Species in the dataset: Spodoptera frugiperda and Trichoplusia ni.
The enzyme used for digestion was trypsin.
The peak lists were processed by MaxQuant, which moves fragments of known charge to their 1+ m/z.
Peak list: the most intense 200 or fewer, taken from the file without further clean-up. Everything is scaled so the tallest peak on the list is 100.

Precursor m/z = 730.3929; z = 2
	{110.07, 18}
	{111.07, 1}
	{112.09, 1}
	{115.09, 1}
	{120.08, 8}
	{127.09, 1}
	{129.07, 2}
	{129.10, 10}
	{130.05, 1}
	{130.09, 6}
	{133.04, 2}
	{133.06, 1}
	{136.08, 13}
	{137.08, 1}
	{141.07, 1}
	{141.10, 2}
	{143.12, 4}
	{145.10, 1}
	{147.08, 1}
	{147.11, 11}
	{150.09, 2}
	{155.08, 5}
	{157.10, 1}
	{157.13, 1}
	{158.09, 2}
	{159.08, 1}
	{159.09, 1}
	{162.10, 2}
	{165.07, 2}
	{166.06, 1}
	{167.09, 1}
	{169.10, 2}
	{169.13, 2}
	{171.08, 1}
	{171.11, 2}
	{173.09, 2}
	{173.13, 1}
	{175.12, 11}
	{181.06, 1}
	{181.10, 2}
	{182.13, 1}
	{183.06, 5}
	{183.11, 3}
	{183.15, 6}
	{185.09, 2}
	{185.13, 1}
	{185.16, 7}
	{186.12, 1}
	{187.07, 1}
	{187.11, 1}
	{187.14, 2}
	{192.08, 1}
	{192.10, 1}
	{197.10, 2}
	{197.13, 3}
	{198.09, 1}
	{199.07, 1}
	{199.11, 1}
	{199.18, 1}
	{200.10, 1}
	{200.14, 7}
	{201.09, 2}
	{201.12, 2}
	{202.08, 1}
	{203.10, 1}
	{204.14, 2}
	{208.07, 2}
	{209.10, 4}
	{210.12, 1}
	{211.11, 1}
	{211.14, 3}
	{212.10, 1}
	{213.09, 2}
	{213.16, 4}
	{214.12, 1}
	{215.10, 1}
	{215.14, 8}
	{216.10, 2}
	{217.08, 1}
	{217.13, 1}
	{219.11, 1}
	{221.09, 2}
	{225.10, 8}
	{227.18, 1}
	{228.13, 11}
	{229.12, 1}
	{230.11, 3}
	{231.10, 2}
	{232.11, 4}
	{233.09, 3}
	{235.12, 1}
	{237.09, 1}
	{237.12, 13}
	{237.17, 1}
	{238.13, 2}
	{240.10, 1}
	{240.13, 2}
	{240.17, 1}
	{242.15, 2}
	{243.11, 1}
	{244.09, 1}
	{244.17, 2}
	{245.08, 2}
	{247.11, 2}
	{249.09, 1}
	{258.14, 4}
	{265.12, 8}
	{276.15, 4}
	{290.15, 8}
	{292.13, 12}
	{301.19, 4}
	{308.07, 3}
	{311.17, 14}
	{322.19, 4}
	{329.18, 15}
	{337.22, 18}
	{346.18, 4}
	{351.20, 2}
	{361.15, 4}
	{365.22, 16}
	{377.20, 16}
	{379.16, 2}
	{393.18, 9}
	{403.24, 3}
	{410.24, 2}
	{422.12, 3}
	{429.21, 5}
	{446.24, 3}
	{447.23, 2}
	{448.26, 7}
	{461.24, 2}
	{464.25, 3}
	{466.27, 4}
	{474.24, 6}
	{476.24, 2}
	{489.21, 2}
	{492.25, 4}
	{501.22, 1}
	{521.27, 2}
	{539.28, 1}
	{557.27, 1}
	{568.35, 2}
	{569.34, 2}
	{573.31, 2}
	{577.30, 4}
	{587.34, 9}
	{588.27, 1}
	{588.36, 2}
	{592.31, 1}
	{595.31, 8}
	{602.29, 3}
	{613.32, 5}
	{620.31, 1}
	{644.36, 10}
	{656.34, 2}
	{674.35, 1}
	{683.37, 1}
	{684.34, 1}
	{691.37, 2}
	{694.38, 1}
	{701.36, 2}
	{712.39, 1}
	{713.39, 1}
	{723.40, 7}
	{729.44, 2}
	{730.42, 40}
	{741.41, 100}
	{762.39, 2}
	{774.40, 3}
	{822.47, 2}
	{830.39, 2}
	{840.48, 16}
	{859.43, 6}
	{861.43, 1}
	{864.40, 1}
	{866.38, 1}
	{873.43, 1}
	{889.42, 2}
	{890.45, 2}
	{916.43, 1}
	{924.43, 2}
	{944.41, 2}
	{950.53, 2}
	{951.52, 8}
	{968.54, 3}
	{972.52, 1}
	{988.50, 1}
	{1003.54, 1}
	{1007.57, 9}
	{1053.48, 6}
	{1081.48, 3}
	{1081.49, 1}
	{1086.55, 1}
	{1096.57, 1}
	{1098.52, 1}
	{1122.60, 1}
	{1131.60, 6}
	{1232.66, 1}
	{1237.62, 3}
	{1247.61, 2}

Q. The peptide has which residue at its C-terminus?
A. Lysine, symbol K.

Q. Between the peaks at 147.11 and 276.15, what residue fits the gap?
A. Peak-to-peak difference 129.04; matches glutamate (E), residue mass 129.04.

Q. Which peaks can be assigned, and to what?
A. 147.11 [y1 +K], 276.15 [y2 +E], 377.20 [y3 +T], 587.34 [y5 +PI], 644.36 [y6 +G], 741.41 [y7 +P], 840.48 [y8 +V], 968.54 [y9 +Q], 1131.60 [y10 +Y], 1232.66 [y11 +T], 228.13 [b3 +GGI], 329.18 [b4 +T], 492.25 [b5 +Y], 620.31 [b6 +Q], 129.10 [y1-H2O], 130.09 [y1-NH3], 258.14 [y2-H2O], 723.40 [y7-H2O], 822.47 [y8-H2O], 950.53 [y9-H2O], 951.52 [y9-NH3], 210.12 [b3-H2O], 311.17 [b4-H2O], 474.24 [b5-H2O], 602.29 [b6-H2O], 701.36 [b7-H2O], 200.14 [a3], 301.19 [a4], 464.25 [a5], 592.31 [a6], 127.09 [internal-PG-CO], 143.12 [internal-GI-CO], 155.08 [internal-PG], 169.13 [internal-VP-CO], 171.11 [internal-GI], 183.15 [internal-PI-CO], 187.14 [internal-IT-CO], 197.13 [internal-VP], 203.10 [internal-TE-CO], 211.14 [internal-PI], 213.09 [internal-TE-H2O], 215.14 [internal-IT], 231.10 [internal-TE], 237.12 [internal-TY-CO], 247.11 [internal-TY-H2O], 265.12 [internal-TY], 292.13 [internal-YQ], 351.20 [internal-VPGP], 365.22 [internal-PGPI], 393.18 [internal-TYQ], 466.27 [internal-PGPIT], 595.31 [internal-PGPITE], 136.08 [Imm-Y], 137.08 [Imm-Y iso1], 238.13 [internal-TY-CO iso1]

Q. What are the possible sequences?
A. GGITYQVPGPITEK
Est. probability: 0.99
Other possibilities: -